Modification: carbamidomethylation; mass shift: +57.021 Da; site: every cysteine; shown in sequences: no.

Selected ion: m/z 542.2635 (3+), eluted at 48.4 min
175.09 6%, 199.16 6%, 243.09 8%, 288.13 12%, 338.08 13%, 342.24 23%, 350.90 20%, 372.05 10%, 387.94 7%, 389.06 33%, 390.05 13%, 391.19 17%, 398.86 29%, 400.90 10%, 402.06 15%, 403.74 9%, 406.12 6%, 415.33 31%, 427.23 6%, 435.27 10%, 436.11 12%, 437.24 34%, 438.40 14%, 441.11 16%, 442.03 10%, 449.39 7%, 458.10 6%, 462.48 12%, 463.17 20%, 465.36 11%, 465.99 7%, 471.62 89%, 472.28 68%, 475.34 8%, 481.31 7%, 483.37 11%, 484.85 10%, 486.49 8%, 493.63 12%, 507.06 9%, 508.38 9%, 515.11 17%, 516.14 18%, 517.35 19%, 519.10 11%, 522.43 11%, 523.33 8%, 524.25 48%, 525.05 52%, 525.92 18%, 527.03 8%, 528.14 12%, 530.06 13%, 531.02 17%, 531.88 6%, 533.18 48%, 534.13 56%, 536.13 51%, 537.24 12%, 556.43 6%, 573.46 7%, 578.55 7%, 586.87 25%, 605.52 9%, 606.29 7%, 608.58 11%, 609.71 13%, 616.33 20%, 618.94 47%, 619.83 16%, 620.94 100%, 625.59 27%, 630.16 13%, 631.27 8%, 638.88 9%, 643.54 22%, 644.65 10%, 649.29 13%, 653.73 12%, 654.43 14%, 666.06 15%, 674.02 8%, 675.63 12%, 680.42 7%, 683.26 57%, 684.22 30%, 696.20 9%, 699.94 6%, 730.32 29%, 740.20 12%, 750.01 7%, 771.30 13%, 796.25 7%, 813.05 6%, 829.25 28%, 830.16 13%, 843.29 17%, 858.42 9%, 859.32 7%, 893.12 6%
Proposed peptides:
- HYSSGPAELFFNQK [secure]
PTMs: none
Chemical formula: C75H105N19O22
Monoisotopic mass: 1623.7682 Da
Precursor mass error: +0.3 ppm
Share of listed intensity explained: 25%
Cleavages seen: 7 of 13
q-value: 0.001
Ions assigned: b9++ = 471.62 | y5+ = 683.26 | y4+ = 536.13 | b11++ = 618.94 | y3+ = 389.06 | b8++ = 415.33 | y5+ 13C = 684.22 | b8+ = 829.25 | b7++ = 350.90 | b8+ 13C = 830.16 | y4+ 13C = 537.24 | b12++ = 675.63 | b3+ = 387.94 | y6+ = 796.25

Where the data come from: Cleavage enzyme: trypsin. For these spectra the fragmentation method was CID. Expect fragment mass errors of up to 0.5 m/z.